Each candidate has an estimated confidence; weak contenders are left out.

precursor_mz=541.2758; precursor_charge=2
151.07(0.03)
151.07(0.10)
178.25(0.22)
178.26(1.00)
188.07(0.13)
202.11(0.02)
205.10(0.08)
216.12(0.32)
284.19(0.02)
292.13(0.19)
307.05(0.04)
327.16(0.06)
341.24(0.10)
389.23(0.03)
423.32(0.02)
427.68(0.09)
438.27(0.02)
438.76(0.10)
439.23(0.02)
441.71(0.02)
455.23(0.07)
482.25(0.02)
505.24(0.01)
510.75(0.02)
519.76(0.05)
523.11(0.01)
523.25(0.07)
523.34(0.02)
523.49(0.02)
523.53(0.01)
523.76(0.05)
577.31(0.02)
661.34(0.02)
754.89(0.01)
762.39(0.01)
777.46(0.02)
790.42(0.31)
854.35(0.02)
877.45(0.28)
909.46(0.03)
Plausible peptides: {"ATFTRNVSW": "near certain, 99%"}
Mods: none
Formula: C49H72N14O14
Mass error: +1.7 ppm
Cleavages seen: 6 of 8
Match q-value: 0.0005
Precursor neutral mass: 1080.537 Da
Explained peaks: y1 (205.10), y2 (292.13), b8++ (439.23), y7++ (455.23), y4 (505.24), b5 (577.31), y5 (661.34), y6 (762.39), b7 (790.42), b8 (877.45), y7 (909.46)

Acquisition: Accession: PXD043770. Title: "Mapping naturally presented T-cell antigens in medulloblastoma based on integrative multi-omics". The sample is from Homo sapiens. The sample: material: brain tumor tissue; clinical group: medulloblastoma; extract: HLA class I immunoprecipitation (W6/32). The peptides went into the measurement without being digested by a protease. Instrument and fragmentation method: Orbitrap Fusion Lumos, CID.